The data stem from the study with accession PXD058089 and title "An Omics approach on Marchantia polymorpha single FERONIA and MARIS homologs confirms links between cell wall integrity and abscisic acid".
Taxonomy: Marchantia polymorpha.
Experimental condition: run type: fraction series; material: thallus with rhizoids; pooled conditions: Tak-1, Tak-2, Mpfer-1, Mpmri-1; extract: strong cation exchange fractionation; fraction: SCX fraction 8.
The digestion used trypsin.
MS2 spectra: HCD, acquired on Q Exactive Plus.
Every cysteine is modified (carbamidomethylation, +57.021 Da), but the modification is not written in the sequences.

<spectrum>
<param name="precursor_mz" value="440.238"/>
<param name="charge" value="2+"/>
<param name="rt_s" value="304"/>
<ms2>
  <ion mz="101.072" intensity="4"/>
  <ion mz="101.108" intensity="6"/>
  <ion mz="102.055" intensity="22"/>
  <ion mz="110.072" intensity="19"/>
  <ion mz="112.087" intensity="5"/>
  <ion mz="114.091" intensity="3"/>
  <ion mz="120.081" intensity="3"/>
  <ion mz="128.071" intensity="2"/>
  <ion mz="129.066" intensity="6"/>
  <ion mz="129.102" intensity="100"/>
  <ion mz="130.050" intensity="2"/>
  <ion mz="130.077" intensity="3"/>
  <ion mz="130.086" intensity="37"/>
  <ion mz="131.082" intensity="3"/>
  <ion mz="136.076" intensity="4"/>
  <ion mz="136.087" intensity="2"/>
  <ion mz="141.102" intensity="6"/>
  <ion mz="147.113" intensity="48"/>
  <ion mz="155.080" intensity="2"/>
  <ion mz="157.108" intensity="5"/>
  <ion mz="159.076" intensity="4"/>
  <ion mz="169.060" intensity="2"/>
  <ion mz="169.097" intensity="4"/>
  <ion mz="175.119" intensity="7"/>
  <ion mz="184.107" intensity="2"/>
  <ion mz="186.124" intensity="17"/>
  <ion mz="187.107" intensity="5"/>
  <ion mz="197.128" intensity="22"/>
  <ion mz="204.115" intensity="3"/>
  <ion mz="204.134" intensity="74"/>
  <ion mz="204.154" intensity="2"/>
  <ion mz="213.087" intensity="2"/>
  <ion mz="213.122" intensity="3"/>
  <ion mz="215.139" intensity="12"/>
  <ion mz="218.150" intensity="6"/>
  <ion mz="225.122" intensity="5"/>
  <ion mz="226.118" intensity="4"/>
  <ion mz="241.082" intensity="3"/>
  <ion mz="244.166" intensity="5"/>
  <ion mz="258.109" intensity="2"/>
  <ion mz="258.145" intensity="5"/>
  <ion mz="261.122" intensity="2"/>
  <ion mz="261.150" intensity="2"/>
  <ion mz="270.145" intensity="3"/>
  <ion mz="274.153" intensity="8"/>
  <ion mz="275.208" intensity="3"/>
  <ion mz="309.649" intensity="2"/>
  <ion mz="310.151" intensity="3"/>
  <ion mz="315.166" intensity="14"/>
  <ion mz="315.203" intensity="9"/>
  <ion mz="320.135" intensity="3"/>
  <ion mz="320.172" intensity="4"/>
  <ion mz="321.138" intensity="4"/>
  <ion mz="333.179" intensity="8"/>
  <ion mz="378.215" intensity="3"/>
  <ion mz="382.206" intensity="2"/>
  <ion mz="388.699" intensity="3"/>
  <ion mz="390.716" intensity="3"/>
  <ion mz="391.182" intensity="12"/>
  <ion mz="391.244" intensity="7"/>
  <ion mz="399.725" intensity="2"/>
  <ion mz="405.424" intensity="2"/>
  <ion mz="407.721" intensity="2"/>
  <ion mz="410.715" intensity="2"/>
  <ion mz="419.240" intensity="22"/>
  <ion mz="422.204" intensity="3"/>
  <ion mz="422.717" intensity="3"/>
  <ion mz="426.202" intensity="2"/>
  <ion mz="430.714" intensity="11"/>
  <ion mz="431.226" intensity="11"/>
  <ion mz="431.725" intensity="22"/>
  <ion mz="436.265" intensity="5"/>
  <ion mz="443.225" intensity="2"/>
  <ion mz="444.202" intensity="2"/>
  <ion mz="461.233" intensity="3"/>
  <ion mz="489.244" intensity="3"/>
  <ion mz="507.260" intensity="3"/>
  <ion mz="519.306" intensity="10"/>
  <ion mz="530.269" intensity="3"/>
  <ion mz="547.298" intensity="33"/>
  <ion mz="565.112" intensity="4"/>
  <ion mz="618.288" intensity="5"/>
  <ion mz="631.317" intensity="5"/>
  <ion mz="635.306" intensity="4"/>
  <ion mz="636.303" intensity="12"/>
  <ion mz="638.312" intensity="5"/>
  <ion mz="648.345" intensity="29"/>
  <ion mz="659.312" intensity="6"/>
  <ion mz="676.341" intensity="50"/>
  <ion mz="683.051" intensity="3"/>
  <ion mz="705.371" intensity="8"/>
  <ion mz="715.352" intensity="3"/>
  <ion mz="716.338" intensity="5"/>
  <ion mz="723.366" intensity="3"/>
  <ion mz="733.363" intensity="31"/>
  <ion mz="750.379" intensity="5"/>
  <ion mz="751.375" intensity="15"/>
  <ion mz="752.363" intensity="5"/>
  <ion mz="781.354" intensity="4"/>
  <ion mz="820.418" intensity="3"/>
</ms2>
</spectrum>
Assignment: RYVQEGK - very strong
Modifications: none
Chemical formula: C38H62N12O12
Theoretical neutral mass: 878.4610 Da
Intensity explained: 65%
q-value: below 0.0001
Source protein: DJ-1/PfpI domain-containing protein (AXG93_1275s1420, A0A176VN50)
Residues: 145-151
Protein's organism: Marchantia polymorpha
Measured neutral mass: 878.461 Da
Residues the ladder does not order: none
Identified fragments: Q immonium = 101.072; K immonium = 101.108; E immonium = 102.055; R-NH3 immonium = 112.087; y1-H2O = 129.102; y1-NH3 = 130.086; Y immonium = 136.076; y1 = 147.113; y2-H2O = 186.124; y2-NH3 = 187.107; y2 = 204.134; internal QE = 258.109; b4 2+ = 274.153; y3-H2O = 315.166; b2 = 320.172; y3 = 333.179; a3 = 391.244; b3 = 419.240; precursor-NH3 2+ = 431.725; y4-H2O = 443.225; y4 = 461.233; a4 = 519.306; b4-NH3 = 530.269; b4 = 547.298; a5 = 648.345; b5-NH3 = 659.312; b5 = 676.341; a6 = 705.371; b6-H2O = 715.352; b6-NH3 = 716.338; y6 = 723.366; b6 = 733.363